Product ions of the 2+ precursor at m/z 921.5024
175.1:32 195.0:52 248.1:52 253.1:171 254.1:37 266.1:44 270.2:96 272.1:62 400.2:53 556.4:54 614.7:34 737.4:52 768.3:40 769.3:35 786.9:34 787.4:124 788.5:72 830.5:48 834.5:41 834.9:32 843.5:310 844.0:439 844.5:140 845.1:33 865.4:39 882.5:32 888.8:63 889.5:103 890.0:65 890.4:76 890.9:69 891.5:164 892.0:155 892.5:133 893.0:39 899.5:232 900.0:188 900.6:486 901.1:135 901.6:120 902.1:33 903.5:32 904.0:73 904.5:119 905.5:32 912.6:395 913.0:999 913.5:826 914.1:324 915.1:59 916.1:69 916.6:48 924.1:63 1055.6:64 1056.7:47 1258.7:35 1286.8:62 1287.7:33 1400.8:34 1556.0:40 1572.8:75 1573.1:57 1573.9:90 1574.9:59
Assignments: 912.6 -> precursor-H2O++; 843.5 -> y7; 253.1 -> b2-NH3; 270.2 -> b2; 1572.8 -> y14; 1286.8 -> b12; 272.1 -> y2; 556.4 -> y4; 400.2 -> y3; 737.4 -> b7; 768.3 -> y6-H2O; 1258.7 -> a12; 786.9 -> y14++; 175.1 -> y1
Leading candidate: LRPVAAEVYGTERQPR
Reliability: 0.99
Runners-up: n/a
PTMs: none | Error: -0.3 ppm | Bond coverage: 7 of 15 | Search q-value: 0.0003 | Species: Homo sapiens | Residues the ladder does not order: L1-R2, P3-E7, V8-Y9, G10-E12

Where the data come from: organism=Homo sapiens. Sample conditions: material: cervical cytology cells (ThinPrep liquid-based sample); method: Orbitrap Fusion, DDA. Protease used: trypsin. Fragment tolerance: 0.5 m/z.